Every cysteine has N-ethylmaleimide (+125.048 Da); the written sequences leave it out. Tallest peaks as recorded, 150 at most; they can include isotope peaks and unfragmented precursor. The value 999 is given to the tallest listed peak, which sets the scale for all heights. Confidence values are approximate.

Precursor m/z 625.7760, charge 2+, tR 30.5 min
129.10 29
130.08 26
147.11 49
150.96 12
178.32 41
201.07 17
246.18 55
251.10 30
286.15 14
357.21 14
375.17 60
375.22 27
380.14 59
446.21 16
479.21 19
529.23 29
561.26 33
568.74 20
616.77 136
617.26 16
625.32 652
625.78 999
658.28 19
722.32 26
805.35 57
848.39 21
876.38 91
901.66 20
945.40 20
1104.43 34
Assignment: ERQDEFACK, 0.99
Modifications: only the fixed ones
Formula: C52H79N15O19S
Monoisotopic mass: 1249.5397 Da
Precursor mass error: -1.8 ppm
Explained intensity: 63%
Backbone bonds with an ion: 7 of 8
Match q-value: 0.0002
Ion assignments: 625.78: p++; 616.77: p-H2O++; 876.38: b7; 375.17: y2; 805.35: b6; 147.11: y1; 1104.43: b8; 561.26: y8++; 529.23: b4; 129.10: y1-H2O; 722.32: y5; 130.08: y1-NH3; 848.39: a7; 658.28: b5; 446.21: y3; 617.26: p-NH3++; 286.15: b2

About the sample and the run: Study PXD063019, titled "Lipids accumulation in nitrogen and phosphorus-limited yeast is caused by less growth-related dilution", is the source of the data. Species listed for the study: Yarrowia lipolytica and Rhodotorula toruloides. Experimental condition: strain: IFO0880; material: cells; method: label-free data-dependent acquisition, Orbitrap Fusion Lumos. Enzymatic digestion was performed using trypsin. How were the ions fragmented? By HCD.